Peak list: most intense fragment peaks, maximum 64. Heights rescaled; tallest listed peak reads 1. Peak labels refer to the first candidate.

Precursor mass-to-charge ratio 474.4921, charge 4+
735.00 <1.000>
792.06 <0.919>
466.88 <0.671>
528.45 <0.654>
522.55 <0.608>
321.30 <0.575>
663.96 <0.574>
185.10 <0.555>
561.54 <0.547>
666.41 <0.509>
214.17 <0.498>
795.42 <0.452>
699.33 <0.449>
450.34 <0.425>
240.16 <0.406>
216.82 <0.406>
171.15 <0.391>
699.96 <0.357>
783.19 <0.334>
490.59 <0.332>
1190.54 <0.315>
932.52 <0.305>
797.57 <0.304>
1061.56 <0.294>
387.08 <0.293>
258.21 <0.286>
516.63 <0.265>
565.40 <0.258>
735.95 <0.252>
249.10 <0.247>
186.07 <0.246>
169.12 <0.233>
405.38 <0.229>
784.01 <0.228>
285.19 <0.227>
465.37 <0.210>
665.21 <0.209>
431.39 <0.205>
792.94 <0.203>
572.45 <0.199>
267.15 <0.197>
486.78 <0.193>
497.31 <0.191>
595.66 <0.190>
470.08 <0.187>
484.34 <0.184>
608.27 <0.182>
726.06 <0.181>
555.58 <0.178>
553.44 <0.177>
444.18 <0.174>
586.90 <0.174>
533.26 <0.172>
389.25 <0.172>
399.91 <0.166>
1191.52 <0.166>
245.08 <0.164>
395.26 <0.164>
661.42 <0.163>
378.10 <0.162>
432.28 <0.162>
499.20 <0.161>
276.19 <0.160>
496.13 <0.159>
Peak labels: y(1) = 185.10; b(3) = 214.17; a(4) or b(7) 2+ = 285.19; y(2) = 321.30; y(3) = 450.34; y(11) 3+ or y(7) 2+ = 466.88; parent-H2O 4+ = 470.08; y(12) 3+ = 490.59; y(13) 3+ = 528.45; y(14) 3+ = 561.54; y(4) = 565.40; y(9)-H2O 2+ = 586.90; y(10) 2+ = 663.96; y(5) = 666.41; y(11) 2+ = 699.33; y(12)-H2O 2+ = 726.06; y(12) 2+ = 735.00; y(13) 2+ = 792.06; y(6) = 795.42; y(7) = 932.52; y(8) = 1061.56; y(9) = 1190.54; y(9) isotope = 1191.52
Call: GGVVNAAK(+8)EEHETDEK(+8)R(+10) [0.99]
Calculated monoisotopic mass: 1893.9391 Da
Error: +0.1 ppm
Backbone bonds with an ion: 14 of 16
Neutral mass: 1893.939 Da

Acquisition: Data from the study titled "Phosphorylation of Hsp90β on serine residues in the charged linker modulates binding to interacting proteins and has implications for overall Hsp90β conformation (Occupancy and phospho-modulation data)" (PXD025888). The biological source of the sample is Homo sapiens. Which instrument? Orbitrap Fusion. Fragment m/z values are accurate only to about 0.5.